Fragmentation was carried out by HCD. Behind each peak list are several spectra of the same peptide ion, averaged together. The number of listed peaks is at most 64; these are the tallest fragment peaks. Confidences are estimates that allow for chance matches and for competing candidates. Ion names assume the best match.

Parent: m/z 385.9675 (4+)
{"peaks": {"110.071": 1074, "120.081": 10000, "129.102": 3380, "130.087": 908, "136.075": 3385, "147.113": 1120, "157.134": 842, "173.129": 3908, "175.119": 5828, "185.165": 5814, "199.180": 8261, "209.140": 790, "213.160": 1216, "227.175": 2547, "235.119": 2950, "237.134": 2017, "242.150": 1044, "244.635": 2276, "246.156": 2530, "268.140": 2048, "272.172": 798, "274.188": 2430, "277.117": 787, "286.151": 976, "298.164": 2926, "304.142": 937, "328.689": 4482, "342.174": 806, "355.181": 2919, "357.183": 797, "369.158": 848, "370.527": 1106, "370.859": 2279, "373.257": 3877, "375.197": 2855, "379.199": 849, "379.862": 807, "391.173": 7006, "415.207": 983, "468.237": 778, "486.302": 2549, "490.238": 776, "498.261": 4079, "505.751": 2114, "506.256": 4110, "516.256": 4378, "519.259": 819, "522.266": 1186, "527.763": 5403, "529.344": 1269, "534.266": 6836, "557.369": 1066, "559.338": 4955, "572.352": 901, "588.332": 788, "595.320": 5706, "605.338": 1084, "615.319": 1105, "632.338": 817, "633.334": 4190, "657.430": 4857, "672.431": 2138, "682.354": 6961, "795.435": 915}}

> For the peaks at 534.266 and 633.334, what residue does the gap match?
The residue matching the gap of 99.068 is valine (V), residue mass 99.068.

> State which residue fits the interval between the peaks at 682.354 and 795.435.
The observed gap, 113.081, agrees with the residue mass of leucine or isoleucine (L/I), 113.084.

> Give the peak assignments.
- 147.113: y1
- 498.261: y4
- 595.320: y5
- 298.164: y5++
- 682.354: y6
- 795.435: y7
- 286.151: b2
- 534.266: b4
- 633.334: b5
- 129.102: y1-H2O
- 130.087: y1-NH3
- 268.140: b2-H2O
- 415.207: b3-H2O
- 516.256: b4-H2O
- 615.319: b5-H2O
- 605.338: a5
- 110.071: immonium H
- 120.081: immonium F

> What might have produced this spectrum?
{"ERFTVLISPHVN[+0.9840]K": "99%"}